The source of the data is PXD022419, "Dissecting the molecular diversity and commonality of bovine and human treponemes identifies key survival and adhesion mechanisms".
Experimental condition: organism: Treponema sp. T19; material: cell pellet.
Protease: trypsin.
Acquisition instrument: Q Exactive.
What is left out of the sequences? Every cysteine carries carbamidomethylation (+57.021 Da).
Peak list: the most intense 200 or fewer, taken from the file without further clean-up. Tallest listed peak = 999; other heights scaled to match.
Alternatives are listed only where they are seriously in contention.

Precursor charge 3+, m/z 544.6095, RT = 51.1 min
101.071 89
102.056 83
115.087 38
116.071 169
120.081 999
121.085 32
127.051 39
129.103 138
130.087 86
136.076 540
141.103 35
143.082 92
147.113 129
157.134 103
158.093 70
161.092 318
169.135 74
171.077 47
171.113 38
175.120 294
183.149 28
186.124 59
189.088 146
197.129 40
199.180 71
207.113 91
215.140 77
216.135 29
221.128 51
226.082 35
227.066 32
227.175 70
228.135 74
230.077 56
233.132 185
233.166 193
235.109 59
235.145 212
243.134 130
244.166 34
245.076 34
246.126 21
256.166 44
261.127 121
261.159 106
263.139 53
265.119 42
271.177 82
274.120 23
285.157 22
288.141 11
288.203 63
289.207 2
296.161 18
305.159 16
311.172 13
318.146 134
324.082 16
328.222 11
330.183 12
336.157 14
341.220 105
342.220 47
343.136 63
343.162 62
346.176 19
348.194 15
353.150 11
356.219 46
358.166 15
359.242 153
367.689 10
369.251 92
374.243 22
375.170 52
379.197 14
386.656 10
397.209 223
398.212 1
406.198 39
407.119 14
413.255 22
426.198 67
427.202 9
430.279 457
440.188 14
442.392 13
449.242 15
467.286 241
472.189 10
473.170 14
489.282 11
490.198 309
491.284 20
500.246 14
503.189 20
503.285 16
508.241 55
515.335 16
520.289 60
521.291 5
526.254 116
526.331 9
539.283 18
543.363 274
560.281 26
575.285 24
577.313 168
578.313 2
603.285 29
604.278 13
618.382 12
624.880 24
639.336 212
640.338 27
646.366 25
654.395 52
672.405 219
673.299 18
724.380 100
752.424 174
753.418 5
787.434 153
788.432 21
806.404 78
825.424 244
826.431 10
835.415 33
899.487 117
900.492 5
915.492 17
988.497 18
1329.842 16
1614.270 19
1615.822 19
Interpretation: M[Oxidation]INDLNQDELAAIR
Certainty: 0.99
PTMs: oxidation on M1; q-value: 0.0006; Protein: Small ribosomal subunit protein uS13 (rpsM, A0AA87NNQ0); Position in protein: 43-56; Precursor neutral mass: 1630.807 Da; Order not shown by the fragments: M1-I2, E9-L10
Explained peaks:
101.07,Q immonium
102.06,E immonium
158.09,y_1-NH3
175.12,y_1
197.13,b_2-CH4SO
233.13,a_2
256.17,int LAA
261.13,b_2
271.18,y_2-NH3
288.20,y_2
289.21,y_2 isotope
311.17,b_3-CH4SO
343.16,int IND
359.24,y_3
369.25,int LAAI
375.17,b_3
413.26,y_4-NH3
426.20,b_4-CH4SO
427.20,b_4-CH4SO isotope
430.28,y_4
449.24,y_8-H2O++
472.19,b_4-H2O
473.17,b_4-NH3
490.20,b_4
539.28,b_5-CH4SO
575.29,a_5
603.29,b_5
654.40,y_6-H2O
672.41,y_6
787.43,y_7
788.43,y_7 isotope
915.49,y_8
Probably co-isolated: TSFLLEYSK, charge 2, m/z 544.29; its peaks: y_1 147.11, b_2 189.09, b_3 336.16, y_3 397.21, y_4 526.25, y_5 639.34, y_6 752.42, y_7 899.49